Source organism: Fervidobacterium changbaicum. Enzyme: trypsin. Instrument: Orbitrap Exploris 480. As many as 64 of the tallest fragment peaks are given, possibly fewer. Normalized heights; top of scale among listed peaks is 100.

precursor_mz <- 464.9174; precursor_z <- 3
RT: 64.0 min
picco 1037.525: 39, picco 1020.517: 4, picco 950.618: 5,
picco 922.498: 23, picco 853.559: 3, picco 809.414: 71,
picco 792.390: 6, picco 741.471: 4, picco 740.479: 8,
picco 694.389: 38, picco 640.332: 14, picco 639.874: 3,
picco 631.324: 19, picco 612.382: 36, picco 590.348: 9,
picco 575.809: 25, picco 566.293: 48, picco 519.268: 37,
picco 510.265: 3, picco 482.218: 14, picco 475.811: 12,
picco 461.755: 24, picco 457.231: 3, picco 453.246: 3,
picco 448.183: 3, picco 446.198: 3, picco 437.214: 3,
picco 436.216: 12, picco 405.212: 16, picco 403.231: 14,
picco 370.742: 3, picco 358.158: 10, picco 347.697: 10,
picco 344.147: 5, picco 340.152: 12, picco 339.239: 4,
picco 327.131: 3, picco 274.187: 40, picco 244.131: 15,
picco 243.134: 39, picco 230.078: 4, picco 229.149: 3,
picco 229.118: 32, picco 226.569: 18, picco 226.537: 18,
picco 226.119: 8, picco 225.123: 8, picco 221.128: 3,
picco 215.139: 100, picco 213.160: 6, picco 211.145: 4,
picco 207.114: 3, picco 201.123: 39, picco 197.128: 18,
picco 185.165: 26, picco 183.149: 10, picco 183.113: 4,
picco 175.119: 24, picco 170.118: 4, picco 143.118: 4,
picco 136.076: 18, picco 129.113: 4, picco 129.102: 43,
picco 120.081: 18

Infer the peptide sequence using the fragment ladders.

The precursor at m/z 464.9174 with charge 3+ has a neutral mass of 1391.730 Da.

Stepping through the y ions from the C-terminus, beginning from water plus a proton (19.018):
y1 175.119: +156.101 = R
y2 274.187: +99.068 = V
y3 403.231: +129.044 = E
y4 566.293: +163.062 = Y
y5 694.389: +128.096 = K
y6 809.414: +115.025 = D
y7 922.498: +113.084 = L/I
y8 1037.525: +115.027 = D
The last y ion falls 355.21 short of MH+, which corresponds to residues not identified by this step

These steps get as far as [gap 355.21]DLDKYEVR, leaving the gaps open. Mass does not tell L from I, so L stands for either.

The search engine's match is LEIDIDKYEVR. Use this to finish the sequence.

The gap of 355.21 is LEI, calculated 355.211.
Whole peptide: calculated 1391.730 Da, measured 1391.730.

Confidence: firm
Fragment matches: 129.113: imm(R); 136.076: imm(Y); 175.119: y1; 201.123: int ID-CO; 215.139: a2; 225.123: b2-H2O; 229.118: int ID; 243.134: b2; 244.131: int DK; 274.187: y2; 344.147: int DID; 347.697: y5^2; 403.231: y3; 405.212: y6^2; 453.246: y7-NH3^2; 457.231: int IDID; 461.755: y7^2; 510.265: y8-H2O^2; 519.268: y8^2; 566.293: y4; 575.809: y9^2; 631.324: y10-H2O^2; 640.332: y10^2; 694.389: y5; 792.390: y6-NH3; 809.414: y6; 922.498: y7; 1037.525: y8